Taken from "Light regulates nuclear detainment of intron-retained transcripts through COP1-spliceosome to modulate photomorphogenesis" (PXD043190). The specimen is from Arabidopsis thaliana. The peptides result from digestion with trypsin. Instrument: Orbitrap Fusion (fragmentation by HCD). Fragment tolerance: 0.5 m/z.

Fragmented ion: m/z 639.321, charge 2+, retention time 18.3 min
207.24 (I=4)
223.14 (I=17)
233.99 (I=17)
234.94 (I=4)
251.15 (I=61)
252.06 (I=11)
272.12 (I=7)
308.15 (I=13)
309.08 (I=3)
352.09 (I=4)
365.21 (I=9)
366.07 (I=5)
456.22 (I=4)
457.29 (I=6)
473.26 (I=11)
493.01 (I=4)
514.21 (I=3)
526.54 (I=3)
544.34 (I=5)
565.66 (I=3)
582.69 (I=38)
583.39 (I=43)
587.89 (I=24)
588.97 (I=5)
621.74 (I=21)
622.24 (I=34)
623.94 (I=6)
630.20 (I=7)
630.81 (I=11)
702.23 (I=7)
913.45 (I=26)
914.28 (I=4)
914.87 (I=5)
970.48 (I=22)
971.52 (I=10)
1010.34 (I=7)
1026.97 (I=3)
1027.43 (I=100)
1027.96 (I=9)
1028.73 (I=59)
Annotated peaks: y4 at 473.26, y5 +A at 544.34, y7 +GT at 702.23, y10 +PGG at 913.45, y10^2+ at 457.29, y11 +G at 970.48, y12 +G at 1027.43, y12^2+ at 514.21, y13^2+ +H at 582.69, b2 +LH at 251.15, b3 +G at 308.15, b4 +G at 365.21, y2-NH3 at 272.12, y4-NH3 at 456.22, a2 at 223.14, y10 M+1 at 914.28, y11 M+1 at 971.52
Peptide call: LHGGPGGGTAPSNR - near certain, 99%
Molecular formula: C52H84N20O18; Calculated mass: 1276.6272 Da; Share of listed intensity explained: 54%; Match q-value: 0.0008; Residues the ladder does not order: P5-G7, G8-T9, P11-R14